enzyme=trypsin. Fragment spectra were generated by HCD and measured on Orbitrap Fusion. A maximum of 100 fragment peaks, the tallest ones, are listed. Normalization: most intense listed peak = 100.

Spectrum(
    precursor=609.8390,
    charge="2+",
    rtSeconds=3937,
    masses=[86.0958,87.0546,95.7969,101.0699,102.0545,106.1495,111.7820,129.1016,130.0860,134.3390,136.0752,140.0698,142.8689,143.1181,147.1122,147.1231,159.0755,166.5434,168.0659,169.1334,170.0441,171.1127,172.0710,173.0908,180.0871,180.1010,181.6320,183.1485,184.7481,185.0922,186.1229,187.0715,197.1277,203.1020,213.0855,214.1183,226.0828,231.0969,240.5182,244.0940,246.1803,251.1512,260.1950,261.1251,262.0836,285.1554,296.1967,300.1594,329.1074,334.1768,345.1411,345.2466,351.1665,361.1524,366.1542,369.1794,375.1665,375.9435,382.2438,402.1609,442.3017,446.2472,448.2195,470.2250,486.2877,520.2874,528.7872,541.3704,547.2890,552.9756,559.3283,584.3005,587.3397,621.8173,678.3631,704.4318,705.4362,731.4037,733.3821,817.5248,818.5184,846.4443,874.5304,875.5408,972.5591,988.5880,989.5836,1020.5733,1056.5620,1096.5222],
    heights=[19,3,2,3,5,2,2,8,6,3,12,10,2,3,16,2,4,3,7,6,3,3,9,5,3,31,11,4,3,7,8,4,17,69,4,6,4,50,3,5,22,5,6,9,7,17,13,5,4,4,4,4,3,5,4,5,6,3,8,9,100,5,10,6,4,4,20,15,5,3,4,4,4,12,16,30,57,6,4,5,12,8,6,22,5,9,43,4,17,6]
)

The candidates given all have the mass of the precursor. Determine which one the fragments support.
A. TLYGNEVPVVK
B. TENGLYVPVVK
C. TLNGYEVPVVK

Option B. Looking at matched b and y ions, we get 5 for A, 12 for B and 5 for C.

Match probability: 99%
Ion assignments:
86.10 → imm. L/I
87.05 → imm. N
102.05 → imm. E
129.10 → y1-18
130.09 → y1-17
136.08 → imm. Y
143.12 → internal GL-28
147.11 → y1
169.13 → internal VP-28
171.11 → internal GL
172.07 → internal NG
197.13 → internal VP
203.10 → a2
213.09 → b2-18
226.08 → internal EN-18
231.10 → b2
244.09 → internal EN
246.18 → y2
285.16 → internal NGL
296.20 → internal VPV
334.18 → internal GLY
345.14 → b3
345.25 → y3
402.16 → b4
442.30 → y4
448.22 → internal NGLY
541.37 → y5
704.43 → y6
817.52 → y7
874.53 → y8
988.59 → y9